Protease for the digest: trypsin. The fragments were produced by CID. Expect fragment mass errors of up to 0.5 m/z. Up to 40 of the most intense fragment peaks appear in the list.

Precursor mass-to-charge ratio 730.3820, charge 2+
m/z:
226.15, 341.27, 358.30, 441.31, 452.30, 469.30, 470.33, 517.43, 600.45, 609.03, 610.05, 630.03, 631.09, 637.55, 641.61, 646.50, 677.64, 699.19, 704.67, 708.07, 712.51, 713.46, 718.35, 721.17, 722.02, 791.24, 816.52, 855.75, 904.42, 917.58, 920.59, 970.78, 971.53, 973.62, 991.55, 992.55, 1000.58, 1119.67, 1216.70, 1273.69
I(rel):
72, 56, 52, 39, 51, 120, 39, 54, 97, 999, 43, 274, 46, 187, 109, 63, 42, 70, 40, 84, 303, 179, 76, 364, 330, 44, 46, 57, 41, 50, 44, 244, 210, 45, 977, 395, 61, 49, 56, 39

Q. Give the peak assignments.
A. y5+ 517.43, y6+ +E 646.50, y9+ +PTF 991.55, y10+ +Q 1119.67, y11+ +P 1216.70, y11++ 609.03, y12+ +G 1273.69, y12++ 637.55, b3+ +WGP 341.27, b4+ +Q 469.30, y9-H2O+ 973.62, b2-H2O+ 226.15, b4-NH3+ 452.30, a4+ 441.31, prec-H2O++ 721.17, b4+ isotope 470.33, y9+ isotope 992.55

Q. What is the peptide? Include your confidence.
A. {"WGPQPTFESLGIK": 0.99}

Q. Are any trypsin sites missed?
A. No, none.